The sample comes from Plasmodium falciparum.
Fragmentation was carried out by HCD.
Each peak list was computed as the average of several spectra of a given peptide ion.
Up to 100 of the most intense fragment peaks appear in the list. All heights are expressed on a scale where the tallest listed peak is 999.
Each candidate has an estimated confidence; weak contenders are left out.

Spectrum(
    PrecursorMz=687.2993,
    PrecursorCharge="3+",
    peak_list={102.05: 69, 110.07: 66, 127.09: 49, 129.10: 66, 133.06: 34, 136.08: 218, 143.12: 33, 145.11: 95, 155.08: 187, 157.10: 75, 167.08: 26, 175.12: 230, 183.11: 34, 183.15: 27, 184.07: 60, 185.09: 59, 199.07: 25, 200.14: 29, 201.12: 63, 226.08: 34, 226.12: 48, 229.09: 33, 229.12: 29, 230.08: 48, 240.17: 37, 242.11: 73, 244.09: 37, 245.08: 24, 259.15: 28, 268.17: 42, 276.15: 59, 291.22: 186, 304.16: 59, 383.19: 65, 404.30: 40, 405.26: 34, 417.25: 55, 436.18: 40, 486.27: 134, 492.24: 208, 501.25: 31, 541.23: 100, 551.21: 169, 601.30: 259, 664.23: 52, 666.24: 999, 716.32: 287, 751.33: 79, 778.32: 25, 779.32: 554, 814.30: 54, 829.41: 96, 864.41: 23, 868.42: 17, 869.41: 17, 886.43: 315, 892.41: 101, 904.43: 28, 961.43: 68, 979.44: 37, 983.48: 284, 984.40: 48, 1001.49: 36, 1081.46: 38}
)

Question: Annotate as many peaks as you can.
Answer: y1 +R 175.12, y2 +E 304.16, y3 +I 417.25, y6 +DDS[Phospho] 814.30, y8 +GI 984.40, y9 +P 1081.46, y9^2 541.23, b1 +[iTRAQ4plex]-M 276.15, b2 +C[Carbamidomethyl] 436.18, b3 +D 551.21, b4 +D 666.24, b5 +L 779.32, b6 +L 892.41, b7 +S 979.44, y4-98 486.27, y5-98 601.30, y6-98 716.32, y7-98 829.41, y8-98 886.43, y9-98 983.48, y9-98^2 492.24, b7-18 961.43, a5 751.33, a6 864.41, internal PG-28 127.09, internal PG 155.08, internal SP-28 157.10, internal SP-18 167.08, internal LS-18 183.11, internal SP 185.09, internal LS 201.12, internal DL 229.12, internal SPG 242.11, internal PGI 268.17, internal PGID 383.19, immonium E 102.05, intact tag 145.11

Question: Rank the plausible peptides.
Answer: {"[iTRAQ4plex]-MC[Carbamidomethyl]DDLLSPGIDDS[Phospho]IER": 0.99}

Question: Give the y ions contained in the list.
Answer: y1, y2, y3, y6, y8 and y9.